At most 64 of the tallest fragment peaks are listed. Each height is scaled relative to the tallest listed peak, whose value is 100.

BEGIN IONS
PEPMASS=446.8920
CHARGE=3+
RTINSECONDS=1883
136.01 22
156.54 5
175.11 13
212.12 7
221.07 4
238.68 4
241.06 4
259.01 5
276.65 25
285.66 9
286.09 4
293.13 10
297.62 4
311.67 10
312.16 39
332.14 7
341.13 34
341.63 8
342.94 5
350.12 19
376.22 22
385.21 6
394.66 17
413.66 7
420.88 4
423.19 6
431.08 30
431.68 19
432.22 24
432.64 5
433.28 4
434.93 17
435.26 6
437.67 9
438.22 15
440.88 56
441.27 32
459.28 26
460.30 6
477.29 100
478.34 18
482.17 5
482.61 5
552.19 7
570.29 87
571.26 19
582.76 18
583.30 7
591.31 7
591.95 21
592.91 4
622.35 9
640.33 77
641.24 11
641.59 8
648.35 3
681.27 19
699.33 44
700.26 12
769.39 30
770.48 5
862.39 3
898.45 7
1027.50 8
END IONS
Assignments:
  136.01 immonium Y
  156.54 y2²⁺
  175.11 y1
  221.07 y3²⁺
  276.65 y4-H2O²⁺
  285.66 y4²⁺
  312.16 y2
  341.13 y5-H2O²⁺
  350.12 y5²⁺
  376.22 b1
  385.21 b4²⁺
  431.68 y6²⁺
  441.27 y3
  459.28 b2-H2O
  460.30 b2-H2O+i
  477.29 b2
  478.34 b2+i
  482.17 y7²⁺
  552.19 y4-H2O
  570.29 y4
  571.26 y4+i
  582.76 b7²⁺
  622.35 b3-H2O
  640.33 b3
  641.24 b3+i
  681.27 y5-H2O
  699.33 y5
  700.26 y5+i
  769.39 b4
  770.48 b4+i
  862.39 y6
  898.45 b5
  1027.50 b6
Candidates, best first:
1. [TMTpro]-ATYEEEHR, 99%
PTMs: a TMTpro tag on the N-terminus; Molecular formula: C51[13C]7H88N14[15N]2O20; Calculated mass: 1337.6536 Da; Precursor error: +0.4 ppm; Bonds covered: 7 of 7; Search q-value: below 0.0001; Source protein: Putative restriction endonuclease domain-containing protein (KY5_3333c, A0A291Q9G7)

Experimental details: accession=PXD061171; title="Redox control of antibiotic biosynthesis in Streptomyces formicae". Species sampled: Streptomyces formicae. Digestion of the proteins employed trypsin. Fragmentation was carried out by CID, with Orbitrap Eclipse as the instrument. Expect fragment mass errors of up to 0.5 m/z.